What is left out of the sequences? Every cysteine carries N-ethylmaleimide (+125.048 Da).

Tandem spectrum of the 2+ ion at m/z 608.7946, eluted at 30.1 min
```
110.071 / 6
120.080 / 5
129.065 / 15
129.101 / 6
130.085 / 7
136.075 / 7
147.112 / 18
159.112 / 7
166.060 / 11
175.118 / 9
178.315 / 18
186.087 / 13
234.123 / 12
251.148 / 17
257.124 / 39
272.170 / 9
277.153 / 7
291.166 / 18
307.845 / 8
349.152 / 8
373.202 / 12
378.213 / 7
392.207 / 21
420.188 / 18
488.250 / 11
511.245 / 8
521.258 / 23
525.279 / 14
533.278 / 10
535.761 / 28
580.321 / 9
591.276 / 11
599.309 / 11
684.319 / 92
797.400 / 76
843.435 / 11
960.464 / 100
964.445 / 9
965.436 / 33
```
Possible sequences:
#1 AGQYIYETGSK 99%
Calculated monoisotopic mass: 1215.5772 Da; Share of listed intensity explained: 72%; Backbone bonds with an ion: 8 of 10; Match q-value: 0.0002; Measured neutral mass: 1215.575 Da; Residues whose order the peaks leave open: A1-G2, G9-S10
Peak identities: 147.112: y1, 291.166: y3, 392.207: y4, 521.258: y5, 684.319: y6, 797.400: y7, 960.464: y8, 129.065: b2, 257.124: b3, 420.188: b4, 533.278: b5, 129.101: y1-H2O, 130.085: y1-NH3, 535.761: y9-H2O^2, 965.436: b9-H2O, 186.087: int(GQ), 277.153: int(YI), 349.152: int(GQY), 136.075: imm(Y)

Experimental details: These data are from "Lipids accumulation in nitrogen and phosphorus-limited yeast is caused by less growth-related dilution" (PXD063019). The study's record names Yarrowia lipolytica and Rhodotorula toruloides. Recorded for this sample: strain: IFO0880; material: cells; method: label-free data-dependent acquisition, Orbitrap Fusion Lumos. Digestion was done with trypsin. Note that fragmentation was by HCD.